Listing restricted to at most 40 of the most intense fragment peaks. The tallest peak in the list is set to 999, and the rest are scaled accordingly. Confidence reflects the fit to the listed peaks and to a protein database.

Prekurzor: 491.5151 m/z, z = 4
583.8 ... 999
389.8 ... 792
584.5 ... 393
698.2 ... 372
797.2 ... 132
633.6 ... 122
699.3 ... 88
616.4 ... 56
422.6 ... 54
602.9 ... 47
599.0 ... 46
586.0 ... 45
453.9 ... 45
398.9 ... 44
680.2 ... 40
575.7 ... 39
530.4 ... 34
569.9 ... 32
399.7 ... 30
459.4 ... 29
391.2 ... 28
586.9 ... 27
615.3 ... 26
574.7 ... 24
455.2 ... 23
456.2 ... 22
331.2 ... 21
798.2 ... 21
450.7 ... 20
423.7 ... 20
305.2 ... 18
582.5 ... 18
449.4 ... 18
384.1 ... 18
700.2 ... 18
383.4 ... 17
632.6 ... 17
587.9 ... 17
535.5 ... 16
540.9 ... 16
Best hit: VGVVDEVVPEDQVHSKAR
P(correct): 0.90
Mods: none
Chemical formula: C84H139N25O29
Precursor error: +7.2 ppm
Explained intensity: 67%
Bonds covered: 3 of 17
Taxon: Mus musculus
Neutral mass: 1962.031 Da
Explained peaks: [(389.8, "y10^3"), (583.8, "y10^2"), (599.0, "b6"), (633.6, "b12^2 or y11^2"), (698.2, "b7"), (699.3, "b7 iso1"), (797.2, "b8"), (798.2, "b8 iso1")]

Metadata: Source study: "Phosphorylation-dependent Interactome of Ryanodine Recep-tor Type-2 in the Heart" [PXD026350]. The material is from Mus musculus. The study maps proteins that bind the cardiac ryanodine receptor RyR2 in mouse ventricles and asks how phosphorylation at serine 2814 changes these interactions. Wild-type ventricular lysates were pulled down with anti-RyR2 antibody, IgG isotype control or beads only. Parallel anti-RyR2 pull-downs were done from wild-type, S2814A (non-phosphorylatable) and S2814D (phosphomimetic) knock-in mice. Recorded for this sample: material: heart ventricle lysate. Enzyme: trypsin. Spectra were recorded on LTQ Orbitrap Discovery using CID fragmentation. Fragment tolerance: 0.5 m/z.